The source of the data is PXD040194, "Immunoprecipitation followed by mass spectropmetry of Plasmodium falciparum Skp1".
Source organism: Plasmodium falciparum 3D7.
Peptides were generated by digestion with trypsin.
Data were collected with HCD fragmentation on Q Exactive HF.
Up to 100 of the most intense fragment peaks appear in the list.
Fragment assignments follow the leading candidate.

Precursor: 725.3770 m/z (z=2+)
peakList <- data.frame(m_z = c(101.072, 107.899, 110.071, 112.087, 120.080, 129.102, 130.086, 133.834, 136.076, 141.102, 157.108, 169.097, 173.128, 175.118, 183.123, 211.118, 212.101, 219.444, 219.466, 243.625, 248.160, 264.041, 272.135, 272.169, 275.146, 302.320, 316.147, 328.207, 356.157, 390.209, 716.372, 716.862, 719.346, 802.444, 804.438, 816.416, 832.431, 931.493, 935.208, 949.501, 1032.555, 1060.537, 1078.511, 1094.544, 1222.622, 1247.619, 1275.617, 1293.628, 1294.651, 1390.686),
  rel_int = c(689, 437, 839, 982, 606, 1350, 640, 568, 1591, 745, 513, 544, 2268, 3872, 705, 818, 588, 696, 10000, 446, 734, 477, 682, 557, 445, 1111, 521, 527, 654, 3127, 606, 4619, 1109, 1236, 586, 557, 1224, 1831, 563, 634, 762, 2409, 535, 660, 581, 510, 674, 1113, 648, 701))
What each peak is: y(1) +R 175.12, y(3) +TN 390.21, y(7) 802.44, y(9) +YE 1094.54, y(10) +Q 1222.62, y(11) +A 1293.63, b(6) 719.35, b(7) +L 832.43, b(8) +V 931.49, b(9) +E 1060.54, b(11) +TN 1275.62, y(1)-H2O 157.11, y(2)-NH3 272.14, b(2)-NH3 211.12, a(3) 328.21, a(7) 804.44, precursor-H2O^2 716.37, precursor-NH3^2 716.86, immonium Q 101.07, immonium R-NH3 112.09, immonium Y 136.08
Sequence: RAQYEALVETNR (prob. 99%)
Molecular formula: C61H100N20O21
Explained intensity: 50%
Peptide ends: one end was not made by the enzyme
Residues whose order the peaks leave open: Y4-E5, T10-N11